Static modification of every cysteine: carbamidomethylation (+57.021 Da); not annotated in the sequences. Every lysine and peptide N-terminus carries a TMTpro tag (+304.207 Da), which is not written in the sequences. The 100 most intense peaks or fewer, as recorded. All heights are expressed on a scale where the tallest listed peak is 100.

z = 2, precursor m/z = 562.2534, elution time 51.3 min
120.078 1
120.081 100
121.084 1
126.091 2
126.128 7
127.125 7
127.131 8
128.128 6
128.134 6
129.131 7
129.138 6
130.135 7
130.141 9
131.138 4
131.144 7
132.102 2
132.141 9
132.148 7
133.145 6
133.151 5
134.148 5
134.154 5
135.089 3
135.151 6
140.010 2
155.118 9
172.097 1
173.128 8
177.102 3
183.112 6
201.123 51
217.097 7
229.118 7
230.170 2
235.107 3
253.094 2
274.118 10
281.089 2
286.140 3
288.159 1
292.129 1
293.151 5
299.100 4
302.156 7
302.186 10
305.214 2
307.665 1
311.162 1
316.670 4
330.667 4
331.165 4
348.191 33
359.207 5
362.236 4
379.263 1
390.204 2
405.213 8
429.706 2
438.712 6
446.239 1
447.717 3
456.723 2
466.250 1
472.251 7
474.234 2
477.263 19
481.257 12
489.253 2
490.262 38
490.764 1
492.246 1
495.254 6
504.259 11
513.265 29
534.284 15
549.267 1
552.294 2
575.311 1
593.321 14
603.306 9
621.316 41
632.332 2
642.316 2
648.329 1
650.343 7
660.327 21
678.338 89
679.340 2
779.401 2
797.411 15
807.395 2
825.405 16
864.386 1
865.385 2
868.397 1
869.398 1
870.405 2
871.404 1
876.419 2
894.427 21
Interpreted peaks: 299.10 is y2, 362.24 is b1, 477.26 is b2, 534.28 is b3, 621.32 is b4, 678.34 is b5, 825.41 is b6, 201.12 is y2-H3PO4, 281.09 is y2-H2O, 348.19 is y3-H3PO4, 405.21 is y4-H3PO4, 492.25 is y5-H3PO4, 549.27 is y6-H3PO4, 603.31 is b4-H2O, 660.33 is b5-H2O, 807.40 is b6-H2O, 894.43 is b7-H3PO4, 593.32 is a4, 650.34 is a5, 797.41 is a6, 513.27 is precursor-H3PO4++, 274.12 is SGF-H2O internal, 292.13 is SGF internal, 120.08 is F immonium, 305.21 is tag ion, 126.13 is reporter, 127.13 is reporter, 127.13 is reporter, 128.13 is reporter, 128.13 is reporter, 129.13 is reporter, 129.14 is reporter, 130.14 is reporter, 130.14 is reporter, 131.14 is reporter, 131.14 is reporter, 132.14 is reporter, 132.15 is reporter, 133.15 is reporter, 133.15 is reporter, 134.15 is reporter, 134.15 is reporter, 135.15 is reporter, 121.08 is F immonium isotope, 679.34 is b5 isotope
Peptide: GDGSGFS(+79.97)L (99%)
Mods: phosphorylation on S7
Calculated monoisotopic mass: 1122.4919 Da
Error: +0.3 ppm
Bond coverage: 6 of 7
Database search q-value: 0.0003
Neutral mass: 1122.492 Da

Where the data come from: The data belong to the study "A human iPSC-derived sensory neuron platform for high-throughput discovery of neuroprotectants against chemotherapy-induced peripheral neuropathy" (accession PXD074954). The sample material stems from Homo sapiens. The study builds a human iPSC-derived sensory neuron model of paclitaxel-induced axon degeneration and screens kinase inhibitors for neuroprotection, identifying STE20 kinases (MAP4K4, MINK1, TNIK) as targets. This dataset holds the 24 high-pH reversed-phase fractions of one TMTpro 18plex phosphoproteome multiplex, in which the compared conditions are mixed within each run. The sample: run type: fraction series; extract: Fe-NTA phosphopeptide enrichment; fraction: 9. The protease used was trypsin. Tandem mass spectra were obtained on Orbitrap Ascend by means of HCD fragmentation.